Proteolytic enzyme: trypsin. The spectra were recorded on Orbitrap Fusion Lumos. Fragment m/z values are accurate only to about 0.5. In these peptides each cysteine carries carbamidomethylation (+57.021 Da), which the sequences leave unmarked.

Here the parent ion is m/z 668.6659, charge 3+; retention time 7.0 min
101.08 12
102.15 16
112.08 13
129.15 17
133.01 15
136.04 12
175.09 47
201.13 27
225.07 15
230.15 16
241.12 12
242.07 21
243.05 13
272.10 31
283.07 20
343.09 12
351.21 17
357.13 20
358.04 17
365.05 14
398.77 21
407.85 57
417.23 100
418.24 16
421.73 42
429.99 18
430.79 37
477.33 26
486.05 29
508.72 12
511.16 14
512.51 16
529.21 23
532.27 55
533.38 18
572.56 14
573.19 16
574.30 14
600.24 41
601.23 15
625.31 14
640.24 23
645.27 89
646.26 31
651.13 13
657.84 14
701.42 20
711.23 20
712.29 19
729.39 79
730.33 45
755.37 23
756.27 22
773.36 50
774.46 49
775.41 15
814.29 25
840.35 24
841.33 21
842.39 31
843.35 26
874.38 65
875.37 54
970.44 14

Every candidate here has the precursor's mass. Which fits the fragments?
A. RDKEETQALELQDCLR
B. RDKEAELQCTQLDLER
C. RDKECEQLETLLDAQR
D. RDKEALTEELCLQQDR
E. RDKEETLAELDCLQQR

It is B, RDKEAELQCTQLDLER.

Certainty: 0.99
Matched peaks: 175.09: y(1) +R, 417.23: y(3) +LE, 532.27: y(4) +D, 645.27: y(5) +L, 773.36: y(6) +Q, 874.38: y(7) +T, 272.10: b(2) +RD, 529.21: b(4) +KE, 600.24: b(5) +A, 729.39: b(6) +E, 365.05: b(6)^2, 842.39: b(7) +L, 421.73: b(7)^2, 970.44: b(8) +Q, 755.37: y(6)-H2O, 129.15: a(1), 418.24: y(3) isotope, 533.38: y(4) isotope, 601.23: b(5) isotope, 646.26: y(5) isotope, 730.33: b(6) isotope